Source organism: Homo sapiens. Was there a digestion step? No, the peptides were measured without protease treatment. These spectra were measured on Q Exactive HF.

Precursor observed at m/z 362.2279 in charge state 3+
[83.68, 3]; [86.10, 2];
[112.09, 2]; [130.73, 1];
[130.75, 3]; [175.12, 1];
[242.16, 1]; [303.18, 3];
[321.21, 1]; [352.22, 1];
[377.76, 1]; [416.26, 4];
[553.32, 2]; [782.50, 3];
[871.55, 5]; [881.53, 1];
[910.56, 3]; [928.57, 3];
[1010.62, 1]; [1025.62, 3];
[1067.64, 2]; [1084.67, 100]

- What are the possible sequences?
  #1 GRLRSVIQR (confidence 0.99)

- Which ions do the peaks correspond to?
  precursor 1084.67
y7 871.55
y3 416.26
b8 910.56
b7 782.50
y2 303.18
L/I immonium 86.10
b5-NH3 553.32
R-NH3 immonium 112.09
y1 175.12
b4++ 242.16
y8-NH3 1010.62